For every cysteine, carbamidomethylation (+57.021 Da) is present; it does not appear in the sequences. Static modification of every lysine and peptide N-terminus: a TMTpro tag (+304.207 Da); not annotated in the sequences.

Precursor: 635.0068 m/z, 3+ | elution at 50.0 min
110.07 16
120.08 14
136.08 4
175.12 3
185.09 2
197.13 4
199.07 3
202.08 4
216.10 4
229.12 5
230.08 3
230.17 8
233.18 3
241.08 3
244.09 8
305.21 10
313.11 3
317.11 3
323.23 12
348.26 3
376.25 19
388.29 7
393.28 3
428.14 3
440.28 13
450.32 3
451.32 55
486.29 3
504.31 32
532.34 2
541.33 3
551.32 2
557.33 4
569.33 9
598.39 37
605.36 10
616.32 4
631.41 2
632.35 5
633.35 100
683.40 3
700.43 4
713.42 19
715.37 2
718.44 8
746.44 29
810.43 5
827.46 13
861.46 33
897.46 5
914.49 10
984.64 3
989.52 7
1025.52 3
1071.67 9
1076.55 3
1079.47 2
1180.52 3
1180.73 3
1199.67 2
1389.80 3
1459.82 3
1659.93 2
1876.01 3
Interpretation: AQEIDQSNDFK, firm
Modified residues: only the fixed ones; Formula: C70[13C]14H133N17[15N]4O28; Theoretical neutral mass: 1901.9980 Da; Bonds covered: 10 of 10; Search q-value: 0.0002; Protein: Isovaleryl-CoA dehydrogenase, mitochondrial (Ivd, P12007); Protein positions: 66-76; Species: Rattus norvegicus; Precursor neutral mass: 1901.999 Da; Order not shown by the fragments: none
Matched peaks: 120.08 = Imm-F; 202.08 = int. SN; 216.10 = int. QS; 229.12 = int. ID; 230.08 = int. ND; 244.09 = int. DQ; 305.21 = whole tag; 317.11 = int. SND; 348.26 = a1; 376.25 = b1; 451.32 = y1; 504.31 = b2; 598.39 = y2; 605.36 = a3; 616.32 = b3-NH3; 633.35 = b3; 713.42 = y3; 718.44 = a4; 746.44 = b4; 810.43 = y4-NH3; 827.46 = y4; 861.46 = b5; 897.46 = y5-NH3; 914.49 = y5; 989.52 = b6; 1025.52 = y6-NH3; 1076.55 = b7

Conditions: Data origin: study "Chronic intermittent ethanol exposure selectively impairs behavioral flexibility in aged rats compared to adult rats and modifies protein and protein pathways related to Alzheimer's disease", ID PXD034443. Species sampled: Rattus norvegicus. The sample was digested using trypsin. What were the spectra measured on? Q Exactive HF.